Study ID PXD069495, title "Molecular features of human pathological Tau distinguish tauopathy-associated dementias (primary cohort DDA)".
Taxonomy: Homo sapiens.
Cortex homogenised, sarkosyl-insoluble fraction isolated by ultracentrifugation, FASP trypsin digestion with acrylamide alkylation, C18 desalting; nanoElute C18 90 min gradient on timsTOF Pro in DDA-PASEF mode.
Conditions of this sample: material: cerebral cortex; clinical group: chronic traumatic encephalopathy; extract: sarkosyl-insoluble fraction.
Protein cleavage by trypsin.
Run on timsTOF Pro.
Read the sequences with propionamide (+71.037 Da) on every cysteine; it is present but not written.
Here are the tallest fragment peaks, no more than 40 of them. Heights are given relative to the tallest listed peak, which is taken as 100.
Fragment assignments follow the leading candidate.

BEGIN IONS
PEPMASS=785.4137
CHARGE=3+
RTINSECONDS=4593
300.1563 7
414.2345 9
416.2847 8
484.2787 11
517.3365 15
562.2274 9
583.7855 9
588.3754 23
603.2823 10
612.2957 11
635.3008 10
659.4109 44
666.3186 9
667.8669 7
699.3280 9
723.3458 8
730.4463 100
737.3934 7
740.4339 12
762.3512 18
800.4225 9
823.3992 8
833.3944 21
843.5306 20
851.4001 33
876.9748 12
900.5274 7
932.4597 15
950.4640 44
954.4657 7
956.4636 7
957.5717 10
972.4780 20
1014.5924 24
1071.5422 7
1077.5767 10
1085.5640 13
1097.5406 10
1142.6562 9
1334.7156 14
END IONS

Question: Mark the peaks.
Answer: 416.2847 (y4) | 517.3365 (y5) | 588.3754 (y6) | 659.4109 (y7) | 730.4463 (y8) | 843.5306 (y9) | 957.5717 (y10) | 1014.5924 (y11) | 1142.6562 (y13) | 666.3186 (b6) | 723.3458 (b7) | 851.4001 (b9) | 950.4640 (b10) | 1097.5406 (b11) | 635.3008 (b13 2+) | 699.3280 (b15 2+) | 762.3512 (b8-H2O) | 833.3944 (b9-H2O) | 932.4597 (b10-H2O)

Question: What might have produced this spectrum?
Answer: EQASHLGGAVFS(+27.99)GAGNIAAATGLVK 90%

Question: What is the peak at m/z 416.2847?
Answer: m/z 416.2847 is labelled y4, which refers to the last 4 residues (GLVK), charge 1+.